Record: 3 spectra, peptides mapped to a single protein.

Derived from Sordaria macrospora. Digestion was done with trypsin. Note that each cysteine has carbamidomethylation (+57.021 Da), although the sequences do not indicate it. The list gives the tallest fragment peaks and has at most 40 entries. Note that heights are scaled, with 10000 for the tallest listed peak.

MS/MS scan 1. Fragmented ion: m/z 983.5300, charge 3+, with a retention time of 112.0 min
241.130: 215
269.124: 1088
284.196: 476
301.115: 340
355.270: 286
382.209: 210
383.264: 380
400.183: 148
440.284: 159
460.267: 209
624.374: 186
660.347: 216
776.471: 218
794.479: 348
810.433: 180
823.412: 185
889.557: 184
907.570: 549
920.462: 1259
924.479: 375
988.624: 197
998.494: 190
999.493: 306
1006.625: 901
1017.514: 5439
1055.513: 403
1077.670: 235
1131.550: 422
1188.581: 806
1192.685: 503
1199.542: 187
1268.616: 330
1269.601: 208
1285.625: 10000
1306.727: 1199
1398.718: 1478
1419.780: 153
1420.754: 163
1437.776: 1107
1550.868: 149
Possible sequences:
  LGLVGPGTVLVADNMILPGNPPYAEWVR - 0.99
Peak annotations: 269.124 is int PGN, 284.196 is b3, 301.115 is int ADN, 355.270 is a4, 382.209 is int LPGN, 383.264 is b4, 400.183 is int VADN, 440.284 is b5, 460.267 is y3, 660.347 is y5, 776.471 is b9-H2O, 794.479 is b9, 823.412 is y6, 889.557 is b10-H2O, 907.570 is b10, 920.462 is y7, 988.624 is b11-H2O, 999.493 is y8-H2O, 1006.625 is b11, 1017.514 is y8, 1077.670 is b12, 1131.550 is y9, 1188.581 is y10, 1192.685 is b13, 1268.616 is y11-NH3, 1285.625 is y11, 1306.727 is b14, 1398.718 is y12, 1419.780 is b15-H2O, 1420.754 is b15-NH3, 1437.776 is b15, 1550.868 is b16

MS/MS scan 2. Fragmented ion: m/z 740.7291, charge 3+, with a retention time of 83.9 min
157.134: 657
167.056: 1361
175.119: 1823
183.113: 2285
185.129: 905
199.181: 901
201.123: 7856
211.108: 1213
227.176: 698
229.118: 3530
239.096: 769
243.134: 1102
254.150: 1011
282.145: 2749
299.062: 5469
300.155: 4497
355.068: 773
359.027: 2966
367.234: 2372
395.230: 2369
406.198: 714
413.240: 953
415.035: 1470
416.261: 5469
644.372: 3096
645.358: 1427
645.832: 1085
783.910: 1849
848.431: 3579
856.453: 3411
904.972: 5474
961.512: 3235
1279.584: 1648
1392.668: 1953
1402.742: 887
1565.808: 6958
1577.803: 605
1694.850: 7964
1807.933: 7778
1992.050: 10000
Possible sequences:
  EVALLEYIYNRPDIDQLR - 0.99
Peak annotations: 157.134 is int AL-CO, 175.119 is y1, 185.129 is int AL, 199.181 is int LL-CO, 201.123 is a2, 211.108 is b2-H2O, 227.176 is int LL, 229.118 is b2, 243.134 is int LE, 282.145 is b3-H2O, 300.155 is b3, 395.230 is b4-H2O, 406.198 is int LEY, 413.240 is b4, 416.261 is y3, 644.372 is y5, 856.453 is y7, 1402.742 is y11, 1565.808 is y12, 1694.850 is y13, 1807.933 is y14, 1992.050 is y16

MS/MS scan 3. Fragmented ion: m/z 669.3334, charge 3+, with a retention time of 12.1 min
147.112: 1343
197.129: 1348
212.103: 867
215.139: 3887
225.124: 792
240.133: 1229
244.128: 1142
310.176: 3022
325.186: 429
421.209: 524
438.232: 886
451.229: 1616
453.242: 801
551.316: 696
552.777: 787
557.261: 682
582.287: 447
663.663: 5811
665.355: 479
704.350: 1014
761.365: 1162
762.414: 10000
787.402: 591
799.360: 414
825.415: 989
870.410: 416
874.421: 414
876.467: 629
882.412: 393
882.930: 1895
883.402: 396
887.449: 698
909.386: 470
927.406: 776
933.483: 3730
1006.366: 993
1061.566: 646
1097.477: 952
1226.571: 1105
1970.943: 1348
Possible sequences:
  ELDKNSEEKGNPNLQYK - 0.99
Peak annotations: 147.112 is y1, 212.103 is int NP, 215.139 is a2, 225.124 is b2-H2O, 244.128 is int DK, 310.176 is y2, 325.186 is int PNL, 421.209 is y3-NH3, 438.232 is y3, 453.242 is int PNLQ, 551.316 is y4, 557.261 is b10-NH3^2, 582.287 is b5-H2O, 663.663 is prec-NH3^3, 665.355 is y5, 762.414 is y6, 799.360 is b7-NH3, 876.467 is y7, 927.406 is b8-H2O, 933.483 is y8, 1061.566 is y9, 1226.571 is b11-H2O

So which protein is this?
catechol O-methyltransferase (SMACR_03043, A0A8S8ZNT0).

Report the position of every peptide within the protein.
EVALLEYIYNRPDIDQLR (27-44), LGLVGPGTVLVADNMILPGNPPYAEWVR (185-212), ELDKNSEEKGNPNLQYK (220-236).

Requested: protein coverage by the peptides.
Coverage 24% (63/262 residues).